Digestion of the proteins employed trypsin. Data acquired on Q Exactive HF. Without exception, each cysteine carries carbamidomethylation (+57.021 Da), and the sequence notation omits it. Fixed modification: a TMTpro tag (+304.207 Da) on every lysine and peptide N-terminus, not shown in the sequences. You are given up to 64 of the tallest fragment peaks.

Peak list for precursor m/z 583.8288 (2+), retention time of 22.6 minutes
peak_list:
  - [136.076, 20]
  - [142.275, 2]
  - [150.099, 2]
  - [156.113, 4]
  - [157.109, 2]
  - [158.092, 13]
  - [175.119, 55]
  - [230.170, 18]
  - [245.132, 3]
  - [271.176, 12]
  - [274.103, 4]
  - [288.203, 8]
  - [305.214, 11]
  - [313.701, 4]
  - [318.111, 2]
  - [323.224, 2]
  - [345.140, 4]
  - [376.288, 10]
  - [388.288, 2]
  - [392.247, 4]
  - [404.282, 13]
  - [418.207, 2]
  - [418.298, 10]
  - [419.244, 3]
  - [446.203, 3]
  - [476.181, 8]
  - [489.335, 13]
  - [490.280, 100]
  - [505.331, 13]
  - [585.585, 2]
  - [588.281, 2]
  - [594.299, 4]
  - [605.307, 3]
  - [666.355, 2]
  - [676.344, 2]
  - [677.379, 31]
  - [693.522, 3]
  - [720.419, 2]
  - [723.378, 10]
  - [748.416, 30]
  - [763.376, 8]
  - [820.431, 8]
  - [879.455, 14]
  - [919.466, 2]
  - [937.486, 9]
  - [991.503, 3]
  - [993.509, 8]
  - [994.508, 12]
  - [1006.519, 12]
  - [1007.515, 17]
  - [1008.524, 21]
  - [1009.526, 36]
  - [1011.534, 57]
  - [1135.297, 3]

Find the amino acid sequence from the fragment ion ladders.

The precursor ion (m/z 583.8288, charge 2+) has a neutral mass of 1165.643 Da.

Start at 19.018 (water plus a proton) and follow the y series from the C-terminus:
y1 175.119: +156.101 = R
y2 288.203: +113.084 = L/I
y3 419.244: +131.041 = M
y4 490.280: +71.036 = A
y5 605.307: +115.027 = D
y6 676.344: +71.037 = A
y7 763.376: +87.032 = S
From the end of the y ladder to the whole peptide (MH+): 403.27 = V with the terminal +304.21

Series: b; read from: N-terminus; start: a proton (1.007):
b1 404.282: +403.275 = V with the terminal +304.21
b ion 677.379: +273.097 = possibly C(+57.02) + L/I, or S + W
b ion 748.416: +71.037 = A
b ion 879.455: +131.039 = M
Remainder from the last b ion to MH+ minus water: 269.18 = possibly L/I + R

VSADAMLR matches; calculated mass 1165.645 Da. Telling L from I takes more than these masses.

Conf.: secure, 99%
Annotated peaks:
  157.109 y1-H2O
  158.092 y1-NH3
  175.119 y1
  245.132 int. ML
  271.176 y2-NH3
  274.103 int. SAD
  288.203 y2
  305.214 cleaved tag
  318.111 int. DAM
  345.140 int. SADA
  376.288 a1
  404.282 b1
  419.244 y3
  490.280 y4
  588.281 y5-NH3
  605.307 y5
  676.344 y6
  677.379 b4
  720.419 a5
  748.416 b5
  763.376 y7
  879.455 b6